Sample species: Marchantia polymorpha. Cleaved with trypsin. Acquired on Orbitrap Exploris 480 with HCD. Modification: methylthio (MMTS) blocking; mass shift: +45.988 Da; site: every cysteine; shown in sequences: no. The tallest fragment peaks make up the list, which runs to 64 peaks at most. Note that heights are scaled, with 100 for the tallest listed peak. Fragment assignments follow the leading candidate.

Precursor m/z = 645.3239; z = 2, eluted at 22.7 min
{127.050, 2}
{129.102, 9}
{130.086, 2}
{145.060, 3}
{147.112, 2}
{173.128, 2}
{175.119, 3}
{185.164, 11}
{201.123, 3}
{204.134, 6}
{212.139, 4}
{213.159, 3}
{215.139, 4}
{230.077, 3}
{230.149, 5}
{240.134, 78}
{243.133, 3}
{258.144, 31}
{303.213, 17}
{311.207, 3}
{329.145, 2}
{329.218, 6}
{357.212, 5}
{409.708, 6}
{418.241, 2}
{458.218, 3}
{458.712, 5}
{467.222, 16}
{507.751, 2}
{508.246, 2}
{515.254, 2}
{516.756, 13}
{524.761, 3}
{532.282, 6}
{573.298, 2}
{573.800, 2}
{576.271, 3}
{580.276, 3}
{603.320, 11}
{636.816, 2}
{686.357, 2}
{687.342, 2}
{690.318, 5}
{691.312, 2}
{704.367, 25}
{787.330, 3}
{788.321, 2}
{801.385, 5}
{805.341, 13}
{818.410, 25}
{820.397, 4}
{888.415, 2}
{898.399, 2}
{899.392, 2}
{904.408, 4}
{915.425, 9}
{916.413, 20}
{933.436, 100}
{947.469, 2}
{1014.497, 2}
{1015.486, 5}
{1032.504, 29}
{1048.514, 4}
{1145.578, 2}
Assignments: 704.37 [y6], 916.41 [b10], 303.21 [y2], 603.32 [y5], 801.39 [b9], 1048.51 [y10], 458.22 [b5], 175.12 [y1], 524.76 [y10(2+)], 515.25 [b6], 687.34 [b8], 899.39 [b10-NH3], 888.42 [a10], 898.40 [b10-H2O], 636.82 [parent-NH3(2+)], 686.36 [y6-H2O]
Top candidate: AVASEGATNDAKR
Match probability: 0.98
Modifications: none
Chemical formula: C51H88N18O21
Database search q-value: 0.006
Protein: Pantothenate kinase 2 (Mp_3g24740, A0AAF6B4G1)
Location: 559-571
Organism: Marchantia polymorpha
Order taken from the database: A1-A3, S4-E5